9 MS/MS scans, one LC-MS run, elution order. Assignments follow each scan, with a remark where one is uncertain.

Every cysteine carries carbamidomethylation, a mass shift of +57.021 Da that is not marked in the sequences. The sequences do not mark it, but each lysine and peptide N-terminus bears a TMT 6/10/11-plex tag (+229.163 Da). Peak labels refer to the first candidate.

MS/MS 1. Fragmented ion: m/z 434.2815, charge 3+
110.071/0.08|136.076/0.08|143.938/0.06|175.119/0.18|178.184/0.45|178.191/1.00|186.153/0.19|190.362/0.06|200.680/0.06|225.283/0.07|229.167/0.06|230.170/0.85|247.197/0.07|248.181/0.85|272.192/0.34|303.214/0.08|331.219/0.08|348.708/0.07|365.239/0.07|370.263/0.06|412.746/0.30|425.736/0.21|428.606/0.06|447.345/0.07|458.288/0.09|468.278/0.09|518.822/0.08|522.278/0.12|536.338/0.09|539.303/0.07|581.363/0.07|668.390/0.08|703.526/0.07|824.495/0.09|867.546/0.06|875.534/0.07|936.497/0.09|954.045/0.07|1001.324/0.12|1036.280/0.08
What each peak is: no assignments
Ranking: no confident match

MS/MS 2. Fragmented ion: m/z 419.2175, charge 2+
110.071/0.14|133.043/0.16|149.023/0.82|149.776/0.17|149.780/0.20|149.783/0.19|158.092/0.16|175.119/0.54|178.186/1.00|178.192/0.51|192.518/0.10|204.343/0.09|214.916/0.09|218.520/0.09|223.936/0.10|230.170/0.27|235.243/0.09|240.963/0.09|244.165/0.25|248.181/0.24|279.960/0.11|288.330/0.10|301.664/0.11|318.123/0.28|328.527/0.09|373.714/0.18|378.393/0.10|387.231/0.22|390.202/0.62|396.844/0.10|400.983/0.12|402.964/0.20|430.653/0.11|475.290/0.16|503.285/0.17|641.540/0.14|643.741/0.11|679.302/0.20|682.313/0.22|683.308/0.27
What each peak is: no assignments
Ranking: no confident match

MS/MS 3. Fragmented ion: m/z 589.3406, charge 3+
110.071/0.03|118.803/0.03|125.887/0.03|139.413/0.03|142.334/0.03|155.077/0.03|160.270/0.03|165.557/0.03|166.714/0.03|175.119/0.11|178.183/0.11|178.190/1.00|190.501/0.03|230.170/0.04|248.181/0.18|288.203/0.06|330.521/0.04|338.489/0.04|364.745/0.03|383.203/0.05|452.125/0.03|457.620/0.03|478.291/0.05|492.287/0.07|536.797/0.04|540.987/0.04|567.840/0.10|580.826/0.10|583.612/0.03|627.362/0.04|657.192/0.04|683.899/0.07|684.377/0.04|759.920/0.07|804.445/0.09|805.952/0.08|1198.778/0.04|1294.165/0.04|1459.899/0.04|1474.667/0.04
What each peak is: no assignments
Ranking: unidentified

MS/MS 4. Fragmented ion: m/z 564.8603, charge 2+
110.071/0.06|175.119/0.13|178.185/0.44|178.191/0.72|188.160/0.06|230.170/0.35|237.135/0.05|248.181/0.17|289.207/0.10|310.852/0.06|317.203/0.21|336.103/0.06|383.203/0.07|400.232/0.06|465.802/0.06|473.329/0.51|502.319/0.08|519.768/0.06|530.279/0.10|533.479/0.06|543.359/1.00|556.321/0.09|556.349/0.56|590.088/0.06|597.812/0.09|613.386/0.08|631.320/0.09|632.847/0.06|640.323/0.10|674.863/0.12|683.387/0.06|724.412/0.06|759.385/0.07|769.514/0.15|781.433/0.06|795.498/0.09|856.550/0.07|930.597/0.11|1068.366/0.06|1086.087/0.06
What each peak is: no assignments
Ranking: not identified

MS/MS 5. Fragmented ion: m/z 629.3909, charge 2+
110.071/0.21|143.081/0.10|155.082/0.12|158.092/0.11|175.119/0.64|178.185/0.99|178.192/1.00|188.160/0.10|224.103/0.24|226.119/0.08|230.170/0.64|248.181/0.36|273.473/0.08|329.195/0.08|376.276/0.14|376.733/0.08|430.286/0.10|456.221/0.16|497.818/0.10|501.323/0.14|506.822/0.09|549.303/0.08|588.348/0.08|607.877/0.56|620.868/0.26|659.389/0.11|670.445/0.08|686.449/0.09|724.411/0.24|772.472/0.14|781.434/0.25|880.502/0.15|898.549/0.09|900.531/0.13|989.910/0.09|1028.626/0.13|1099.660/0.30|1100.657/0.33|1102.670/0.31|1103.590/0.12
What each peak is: no assignments
Ranking: not identified

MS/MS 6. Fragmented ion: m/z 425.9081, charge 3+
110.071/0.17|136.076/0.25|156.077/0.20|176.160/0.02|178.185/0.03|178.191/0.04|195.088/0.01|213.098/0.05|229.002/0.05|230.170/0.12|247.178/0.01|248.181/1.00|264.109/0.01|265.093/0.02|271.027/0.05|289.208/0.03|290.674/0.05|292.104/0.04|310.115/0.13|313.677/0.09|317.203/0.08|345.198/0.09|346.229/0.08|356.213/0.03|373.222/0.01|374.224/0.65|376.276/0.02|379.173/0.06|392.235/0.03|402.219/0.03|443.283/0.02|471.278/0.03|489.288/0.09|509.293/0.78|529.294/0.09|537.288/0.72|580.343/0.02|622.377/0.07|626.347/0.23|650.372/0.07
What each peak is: no assignments
Ranking: no confident match

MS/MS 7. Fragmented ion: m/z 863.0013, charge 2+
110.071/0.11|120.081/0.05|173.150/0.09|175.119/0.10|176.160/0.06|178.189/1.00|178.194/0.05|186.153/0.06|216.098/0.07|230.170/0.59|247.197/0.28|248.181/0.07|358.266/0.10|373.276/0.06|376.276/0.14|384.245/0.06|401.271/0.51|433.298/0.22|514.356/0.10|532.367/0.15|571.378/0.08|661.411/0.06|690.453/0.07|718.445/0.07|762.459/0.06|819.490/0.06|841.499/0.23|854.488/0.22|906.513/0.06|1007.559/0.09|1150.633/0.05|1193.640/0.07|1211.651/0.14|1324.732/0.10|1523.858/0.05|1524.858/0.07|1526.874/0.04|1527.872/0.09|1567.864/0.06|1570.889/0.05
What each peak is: no assignments
Ranking: no reliable match

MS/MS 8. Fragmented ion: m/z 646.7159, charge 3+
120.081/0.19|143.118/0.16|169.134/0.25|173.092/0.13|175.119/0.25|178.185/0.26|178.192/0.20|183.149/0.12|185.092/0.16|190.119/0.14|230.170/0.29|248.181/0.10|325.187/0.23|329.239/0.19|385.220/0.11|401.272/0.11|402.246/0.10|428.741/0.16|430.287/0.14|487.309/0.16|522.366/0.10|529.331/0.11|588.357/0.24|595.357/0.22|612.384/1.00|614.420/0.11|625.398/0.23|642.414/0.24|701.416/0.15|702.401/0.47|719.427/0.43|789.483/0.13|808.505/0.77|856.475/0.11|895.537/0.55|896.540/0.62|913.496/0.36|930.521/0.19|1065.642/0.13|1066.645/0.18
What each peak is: no assignments
Ranking: unknown

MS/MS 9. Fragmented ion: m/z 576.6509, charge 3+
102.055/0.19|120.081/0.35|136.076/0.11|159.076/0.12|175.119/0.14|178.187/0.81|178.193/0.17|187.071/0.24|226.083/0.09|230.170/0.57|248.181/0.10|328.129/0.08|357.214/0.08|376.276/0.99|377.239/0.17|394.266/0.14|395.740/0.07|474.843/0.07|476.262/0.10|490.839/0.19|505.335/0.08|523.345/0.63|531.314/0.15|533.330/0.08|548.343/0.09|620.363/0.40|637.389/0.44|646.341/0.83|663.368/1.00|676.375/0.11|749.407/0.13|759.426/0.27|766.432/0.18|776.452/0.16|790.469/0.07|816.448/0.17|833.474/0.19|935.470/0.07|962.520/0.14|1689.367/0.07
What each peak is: no assignments
Ranking: no reliable match

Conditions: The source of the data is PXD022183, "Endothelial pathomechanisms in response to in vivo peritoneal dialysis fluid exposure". This one is from Homo sapiens. Proteolysis: trypsin. Measured on Q Exactive (HCD).